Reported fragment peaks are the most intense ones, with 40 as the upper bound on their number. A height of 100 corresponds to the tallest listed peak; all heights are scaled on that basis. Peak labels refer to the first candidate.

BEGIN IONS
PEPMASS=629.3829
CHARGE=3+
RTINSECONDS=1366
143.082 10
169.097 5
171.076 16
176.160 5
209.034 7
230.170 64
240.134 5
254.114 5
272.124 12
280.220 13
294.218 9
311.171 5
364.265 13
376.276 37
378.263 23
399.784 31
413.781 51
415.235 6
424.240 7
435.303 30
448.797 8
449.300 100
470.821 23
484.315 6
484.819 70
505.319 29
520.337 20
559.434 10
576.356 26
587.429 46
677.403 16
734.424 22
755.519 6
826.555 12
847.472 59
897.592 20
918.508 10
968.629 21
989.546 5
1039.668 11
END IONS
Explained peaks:
376.276  y1 +K(+229.16)
505.319  y2 +E
576.356  y3 +A
677.403  y4 +T
734.424  y5 +G
847.472  y6 +P(+15.99)
424.240  y6(2+)
918.508  y7 +A
989.546  y8 +A
587.429  b1 +(+229.16)-K(+229.16)
294.218  b1(2+)
755.519  b3 +PA
378.263  b3(2+)
826.555  b4 +A
413.781  b4(2+)
897.592  b5 +A
449.300  b5(2+)
968.629  b6 +A
484.819  b6(2+)
1039.668  b7 +A
520.337  b7(2+)
415.235  y6-H2O(2+)
559.434  a1
143.082  internal-AA
169.097  internal-PA
171.076  internal-P(+15.99)G
240.134  internal-PAA
254.114  internal-P(+15.99)GT-H2O
272.124  internal-P(+15.99)GT
311.171  internal-PAAA
230.170  whole tag
First choice: (+229.16)-K(+229.16)PAAAAAP(+15.99)GTAEK(+229.16) [high, 90%]
PTMs: a TMT 6/10/11-plex tag on the N-terminus, a TMT 6/10/11-plex tag on K1, oxidation on P8 and a TMT 6/10/11-plex tag on K13 | Elemental formula: C75[13C]12H147N18[15N]3O24 | Theoretical neutral mass: 1885.1241 Da | Explained intensity: 85% | Cleavages seen: 11 of 12 | Protein: Serpin H1 (SERPINH1, P50454) | Organism: Homo sapiens | Observed mass: 1885.127 Da

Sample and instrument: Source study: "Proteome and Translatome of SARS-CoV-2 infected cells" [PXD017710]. Material from Homo sapiens was analysed. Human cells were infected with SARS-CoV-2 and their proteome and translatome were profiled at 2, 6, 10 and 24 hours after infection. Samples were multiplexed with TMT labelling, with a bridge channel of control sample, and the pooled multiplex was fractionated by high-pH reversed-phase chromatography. Proteins were proteolysed with trypsin. Instrument = Q Exactive HF; fragmentation = HCD.